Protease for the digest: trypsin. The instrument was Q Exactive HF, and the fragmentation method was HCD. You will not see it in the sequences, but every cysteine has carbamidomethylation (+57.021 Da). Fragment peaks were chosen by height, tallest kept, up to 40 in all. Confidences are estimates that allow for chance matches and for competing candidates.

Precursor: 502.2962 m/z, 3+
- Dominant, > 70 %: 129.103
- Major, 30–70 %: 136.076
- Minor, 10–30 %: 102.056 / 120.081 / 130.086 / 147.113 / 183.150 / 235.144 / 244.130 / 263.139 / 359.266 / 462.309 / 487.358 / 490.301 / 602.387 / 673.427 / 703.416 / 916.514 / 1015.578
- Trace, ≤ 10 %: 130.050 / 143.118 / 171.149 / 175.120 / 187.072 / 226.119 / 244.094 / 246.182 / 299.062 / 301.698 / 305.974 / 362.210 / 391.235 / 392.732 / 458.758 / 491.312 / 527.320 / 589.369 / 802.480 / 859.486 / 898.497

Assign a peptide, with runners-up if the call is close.
KVYVVGGEAN(deam)KLVK 99%

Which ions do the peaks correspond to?
imm. E (102.056) | y1-H2O (129.103) | y1-NH3 (130.086) | imm. Y (136.076) | y1 (147.113) | int(GE) (187.072) | int(VY-CO) (235.144) | int(GGE) (244.094) | int(N(deam)K) (244.130) | y2 (246.182) | int(VY) (263.139) | y5++ (301.698) | y3 (359.266) | int(VYV) (362.210) | b3 (391.235) | y7-H2O++ (392.732) | y9++ (458.758) | a4 (462.309) | y4 (487.358) | b4 (490.301) | b5 (589.369) | y5 (602.387) | y6 (673.427) | b7 (703.416) | y7 (802.480) | y8 (859.486) | y9-H2O (898.497) | y9 (916.514) | y10 (1015.578)

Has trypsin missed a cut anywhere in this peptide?
Uncut after K1 and K11; total 2.

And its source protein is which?
Phage-related cell wall hydrolase (Endolysin) (CD630_18980, Q187L1), residues 225 to 238.

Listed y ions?
y1, y2, y3, y4, y5, y6, y7, y8, y9 and y10.

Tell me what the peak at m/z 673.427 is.
The peak at m/z 673.427 is y6: the last 6 residues (ANKLVK), charge 1+.